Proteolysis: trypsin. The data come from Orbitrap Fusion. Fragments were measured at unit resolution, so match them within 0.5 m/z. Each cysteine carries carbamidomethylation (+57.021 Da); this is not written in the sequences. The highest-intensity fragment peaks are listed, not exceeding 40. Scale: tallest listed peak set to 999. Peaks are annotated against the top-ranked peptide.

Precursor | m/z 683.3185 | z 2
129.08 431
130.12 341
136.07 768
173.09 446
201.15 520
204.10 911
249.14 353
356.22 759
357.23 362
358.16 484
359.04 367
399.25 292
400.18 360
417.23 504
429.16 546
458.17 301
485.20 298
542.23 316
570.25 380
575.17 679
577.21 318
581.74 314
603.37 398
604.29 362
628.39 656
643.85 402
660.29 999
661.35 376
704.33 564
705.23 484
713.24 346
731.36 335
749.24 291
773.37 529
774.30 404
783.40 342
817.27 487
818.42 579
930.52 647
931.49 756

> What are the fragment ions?
204.10	y2 +GK
417.23	y4 +NV
603.37	y5 +W
660.29	y6 +G
773.37	y7 +L
201.15	b2 +EA
129.08	y1-H2O
399.25	y4-H2O
429.16	b4-NH3
575.17	b5-H2O
173.09	a2
661.35	y6 M+1

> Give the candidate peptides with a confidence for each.
EAMNM(+15.99)LGWNVGK
Match confidence: 90%
Not ruled out: EAM(+15.99)NMLGWNVGK - 5%

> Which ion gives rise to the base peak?
m/z 660.29 represents y6, namely the last 6 residues (GWNVGK), charge 1+.

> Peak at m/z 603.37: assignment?
m/z 603.37 corresponds to y5, i.e. the last 5 residues (WNVGK), charge 1+.